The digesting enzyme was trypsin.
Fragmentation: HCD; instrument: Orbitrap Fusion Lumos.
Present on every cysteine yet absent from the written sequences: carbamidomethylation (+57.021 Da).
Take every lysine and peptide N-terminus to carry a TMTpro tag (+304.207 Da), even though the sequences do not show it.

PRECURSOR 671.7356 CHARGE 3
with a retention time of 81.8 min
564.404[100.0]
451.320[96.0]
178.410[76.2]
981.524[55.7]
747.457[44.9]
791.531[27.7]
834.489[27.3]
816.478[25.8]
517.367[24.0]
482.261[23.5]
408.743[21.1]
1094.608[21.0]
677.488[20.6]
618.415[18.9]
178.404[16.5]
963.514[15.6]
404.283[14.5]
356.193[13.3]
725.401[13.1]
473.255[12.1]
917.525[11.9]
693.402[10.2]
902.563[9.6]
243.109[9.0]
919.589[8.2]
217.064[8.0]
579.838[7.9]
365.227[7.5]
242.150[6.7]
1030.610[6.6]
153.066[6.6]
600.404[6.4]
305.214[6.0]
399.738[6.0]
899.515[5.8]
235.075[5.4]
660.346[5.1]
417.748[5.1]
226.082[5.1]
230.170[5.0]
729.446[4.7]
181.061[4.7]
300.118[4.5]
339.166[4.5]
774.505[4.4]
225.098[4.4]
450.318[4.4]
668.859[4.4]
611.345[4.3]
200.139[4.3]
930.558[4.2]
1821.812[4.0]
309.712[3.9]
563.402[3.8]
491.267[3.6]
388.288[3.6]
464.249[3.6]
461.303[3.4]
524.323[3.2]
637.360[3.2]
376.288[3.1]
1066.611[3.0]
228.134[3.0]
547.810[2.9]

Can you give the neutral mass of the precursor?
Mass (neutral) 2012.185 Da, computed as (m/z − 1.00728) × 3.

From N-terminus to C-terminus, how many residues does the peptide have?
It contains 12 residues.

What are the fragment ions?
m/z 451.320: y1 +K
m/z 564.404: y2 +I
m/z 677.488: y3 +L
m/z 791.531: y4 +N
m/z 919.589: y5 +Q
m/z 404.283: b1 +V
m/z 517.367: b2 +L
m/z 618.415: b3 +T
m/z 747.457: b4 +E
m/z 834.489: b5 +S
m/z 981.524: b6 +M[Oxidation]
m/z 1094.608: b7 +I
m/z 774.505: y4-NH3
m/z 902.563: y5-NH3
m/z 600.404: b3-H2O
m/z 729.446: b4-H2O
m/z 816.478: b5-H2O
m/z 917.525: b6-CH4SO
m/z 963.514: b6-H2O
m/z 1030.610: b7-CH4SO
m/z 376.288: a1
m/z 1066.611: a7
m/z 200.139: NL-CO internal
m/z 217.064: SM[Oxidation]-H2O internal
m/z 228.134: NL internal
m/z 235.075: SM[Oxidation] internal
m/z 242.150: IQ internal
m/z 243.109: QN internal
m/z 356.193: IQN internal
m/z 305.214: cleaved tag

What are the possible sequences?
VLTESM[Oxidation]IQNLIK
ID confidence: confident, 99%
Other candidates: -

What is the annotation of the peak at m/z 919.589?
The peak at m/z 919.589 comes from y5, that is, the last 5 residues (QNLIK), charge 1+.

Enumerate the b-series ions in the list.
b1, b2, b3, b4, b5, b6 and b7.

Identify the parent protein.
Protein diaphanous homolog 1 (DIAPH1, O60610), residues 885 to 896.